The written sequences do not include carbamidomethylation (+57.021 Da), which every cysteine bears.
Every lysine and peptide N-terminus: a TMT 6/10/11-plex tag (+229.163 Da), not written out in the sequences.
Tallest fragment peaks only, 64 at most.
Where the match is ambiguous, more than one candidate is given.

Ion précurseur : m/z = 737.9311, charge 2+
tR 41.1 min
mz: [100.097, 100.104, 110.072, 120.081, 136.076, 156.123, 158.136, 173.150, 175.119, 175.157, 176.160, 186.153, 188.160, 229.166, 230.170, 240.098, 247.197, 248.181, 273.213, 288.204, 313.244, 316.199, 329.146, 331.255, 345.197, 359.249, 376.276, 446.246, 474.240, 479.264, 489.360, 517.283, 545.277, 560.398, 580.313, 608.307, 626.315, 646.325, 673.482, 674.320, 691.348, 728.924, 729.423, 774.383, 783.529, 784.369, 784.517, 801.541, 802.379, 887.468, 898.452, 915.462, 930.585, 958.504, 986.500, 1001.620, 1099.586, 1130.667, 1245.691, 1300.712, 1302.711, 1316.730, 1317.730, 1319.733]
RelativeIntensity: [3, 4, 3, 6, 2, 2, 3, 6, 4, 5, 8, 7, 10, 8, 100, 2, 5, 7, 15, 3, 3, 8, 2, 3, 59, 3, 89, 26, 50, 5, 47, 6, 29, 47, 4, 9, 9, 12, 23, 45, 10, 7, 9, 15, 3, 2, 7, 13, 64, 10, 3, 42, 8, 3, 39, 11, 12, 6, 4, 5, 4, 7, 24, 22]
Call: DEAEQLALK
Posterior probability: 50%
Close rivals: DEAEQIALK (prob. 50%)
The I/L forms fit the peaks equally well.
Fragment assignments for the leading candidate: 230.170 whole tag, 329.146 int(AEQ), 345.197 b1, 359.249 y1-NH3, 376.276 y1, 446.246 a2, 474.240 b2, 489.360 y2, 517.283 a3, 545.277 b3, 560.398 y3, 646.325 a4, 673.482 y4, 674.320 b4, 728.924 p-H2O++, 729.423 p-NH3++, 774.383 a5, 784.369 b5-H2O, 784.517 y5-NH3, 801.541 y5, 802.379 b5, 887.468 a6, 915.462 b6, 930.585 y6, 958.504 a7, 986.500 b7, 1001.620 y7, 1099.586 b8, 1130.667 y8

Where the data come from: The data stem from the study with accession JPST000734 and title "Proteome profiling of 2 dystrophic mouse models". The sample derives from Mus musculus. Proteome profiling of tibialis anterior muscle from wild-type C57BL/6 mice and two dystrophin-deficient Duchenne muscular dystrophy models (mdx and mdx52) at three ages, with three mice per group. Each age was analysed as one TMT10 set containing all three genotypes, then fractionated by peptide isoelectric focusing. Experimental condition: strain: C57BL/6 background; material: tibialis anterior muscle; health: mixed: healthy and Duchenne muscular dystrophy models; multiplexed genotypes: wild type, mdx, mdx52 (3 mice each); fraction: IEF fraction 22. Digestion was done with trypsin. Instrument: Q Exactive (fragmentation by HCD).